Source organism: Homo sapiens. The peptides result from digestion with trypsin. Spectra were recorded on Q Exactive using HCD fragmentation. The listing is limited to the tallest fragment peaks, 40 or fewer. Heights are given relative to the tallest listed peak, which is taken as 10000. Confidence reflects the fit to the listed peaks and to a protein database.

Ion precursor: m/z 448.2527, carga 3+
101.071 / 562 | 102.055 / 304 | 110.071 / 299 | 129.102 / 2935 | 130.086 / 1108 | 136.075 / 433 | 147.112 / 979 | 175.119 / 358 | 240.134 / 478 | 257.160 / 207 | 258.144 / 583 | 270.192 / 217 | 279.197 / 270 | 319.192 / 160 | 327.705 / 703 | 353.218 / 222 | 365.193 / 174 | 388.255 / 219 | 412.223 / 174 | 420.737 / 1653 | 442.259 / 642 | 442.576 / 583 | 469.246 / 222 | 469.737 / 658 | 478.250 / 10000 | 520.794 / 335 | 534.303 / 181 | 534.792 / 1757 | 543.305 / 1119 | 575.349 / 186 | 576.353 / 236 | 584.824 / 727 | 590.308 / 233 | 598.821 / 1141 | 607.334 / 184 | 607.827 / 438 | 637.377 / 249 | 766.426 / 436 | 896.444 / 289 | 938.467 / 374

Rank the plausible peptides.
RLLRDADDLQK 0.99

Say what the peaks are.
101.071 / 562 immonium Q | 102.055 / 304 none | 110.071 / 299 none | 129.102 / 2935 y1-H2O | 130.086 / 1108 y1-NH3 | 136.075 / 433 none | 147.112 / 979 y1 | 175.119 / 358 none | 240.134 / 478 none | 257.160 / 207 y2-H2O | 258.144 / 583 y2-NH3 | 270.192 / 217 b2 | 279.197 / 270 none | 319.192 / 160 b5-NH3(2+) | 327.705 / 703 b5(2+) | 353.218 / 222 none | 365.193 / 174 none | 388.255 / 219 y3 | 412.223 / 174 b7-NH3(2+) | 420.737 / 1653 b7(2+) | 442.259 / 642 none | 442.576 / 583 parent-NH3(3+) | 469.246 / 222 b8-H2O(2+) | 469.737 / 658 b8-NH3(2+) | 478.250 / 10000 b8(2+) | 520.794 / 335 none | 534.303 / 181 none | 534.792 / 1757 b9(2+) | 543.305 / 1119 none | 575.349 / 186 none | 576.353 / 236 none | 584.824 / 727 y10-H2O(2+) | 590.308 / 233 b10-NH3(2+) | 598.821 / 1141 b10(2+) | 607.334 / 184 none | 607.827 / 438 none | 637.377 / 249 b5-NH3 | 766.426 / 436 none | 896.444 / 289 none | 938.467 / 374 b8-NH3